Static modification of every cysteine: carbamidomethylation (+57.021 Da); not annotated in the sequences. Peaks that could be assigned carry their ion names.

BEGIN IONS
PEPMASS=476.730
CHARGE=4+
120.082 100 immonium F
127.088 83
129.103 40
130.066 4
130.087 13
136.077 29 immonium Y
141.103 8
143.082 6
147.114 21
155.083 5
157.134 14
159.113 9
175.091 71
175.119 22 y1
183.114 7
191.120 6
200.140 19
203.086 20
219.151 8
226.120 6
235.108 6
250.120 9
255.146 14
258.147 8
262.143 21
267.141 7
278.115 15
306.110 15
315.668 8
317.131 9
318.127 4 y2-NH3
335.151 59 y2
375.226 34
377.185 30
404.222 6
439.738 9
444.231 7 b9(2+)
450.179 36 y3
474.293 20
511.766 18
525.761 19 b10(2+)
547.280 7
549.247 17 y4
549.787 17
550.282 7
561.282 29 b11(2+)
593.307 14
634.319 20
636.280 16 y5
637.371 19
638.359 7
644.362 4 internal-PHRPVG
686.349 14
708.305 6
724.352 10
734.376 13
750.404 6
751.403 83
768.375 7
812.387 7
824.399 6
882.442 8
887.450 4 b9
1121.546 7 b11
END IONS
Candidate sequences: {"GGEPHRPVGYAFSVDCR": "almost certain"}
Monoisotopic mass: 1902.8795 Da; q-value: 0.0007; Order not fixed by the main ion series: G1-G9

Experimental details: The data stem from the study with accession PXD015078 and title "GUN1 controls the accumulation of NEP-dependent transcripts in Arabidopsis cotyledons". Origin (species): Arabidopsis thaliana. The proteins had been digested by trypsin. The spectra were recorded on Q Exactive.